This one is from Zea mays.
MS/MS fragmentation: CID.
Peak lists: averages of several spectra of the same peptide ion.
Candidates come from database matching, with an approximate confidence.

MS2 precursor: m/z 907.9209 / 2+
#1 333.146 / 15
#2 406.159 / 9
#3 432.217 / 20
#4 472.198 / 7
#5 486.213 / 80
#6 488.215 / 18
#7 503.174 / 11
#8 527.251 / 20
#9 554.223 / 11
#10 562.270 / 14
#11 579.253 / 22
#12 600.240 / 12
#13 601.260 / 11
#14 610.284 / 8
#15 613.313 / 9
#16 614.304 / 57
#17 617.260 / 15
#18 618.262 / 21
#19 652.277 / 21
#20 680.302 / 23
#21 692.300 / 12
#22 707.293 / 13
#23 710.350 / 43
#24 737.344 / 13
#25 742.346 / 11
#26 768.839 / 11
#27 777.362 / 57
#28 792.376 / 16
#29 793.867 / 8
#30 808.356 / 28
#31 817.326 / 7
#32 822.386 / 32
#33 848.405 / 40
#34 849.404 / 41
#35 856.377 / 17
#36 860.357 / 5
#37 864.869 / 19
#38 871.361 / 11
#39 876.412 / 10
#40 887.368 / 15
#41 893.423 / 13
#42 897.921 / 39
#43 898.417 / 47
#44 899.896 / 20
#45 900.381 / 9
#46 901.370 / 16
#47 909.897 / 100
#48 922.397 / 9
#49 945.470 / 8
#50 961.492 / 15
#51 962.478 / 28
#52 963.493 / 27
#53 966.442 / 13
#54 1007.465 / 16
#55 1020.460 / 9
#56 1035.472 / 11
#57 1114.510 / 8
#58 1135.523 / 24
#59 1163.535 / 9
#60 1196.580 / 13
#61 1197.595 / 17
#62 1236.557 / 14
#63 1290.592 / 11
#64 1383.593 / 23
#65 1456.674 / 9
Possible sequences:
1. NFAVM(ox)TGANAGISC(cam)VMR (99%)
Calculated mass: 1813.8273 Da; Explained intensity: 28%; Cleavages seen: 9 of 16; Order not fixed by the main ion series: N1-F2, G7-A8, G11-I12, S13-R17
Peak labels: 652.28 y5; 822.39 y7 +GI; 893.42 y8 +A; 1007.47 y9 +N; 1135.52 y11 +GA; 1236.56 y12 +T; 1383.59 y13 +M(ox); 692.30 y13^2+; 777.36 y15^2+ +AV; 333.15 b3 +NFA; 432.22 b4 +V; 579.25 b5 +M(ox); 680.30 b6 +T; 808.36 b8 +GA; 922.40 b9 +N; 1163.54 b12 +AGI; 876.41 y8-17; 610.28 y12-17^2+; 768.84 y15-17^2+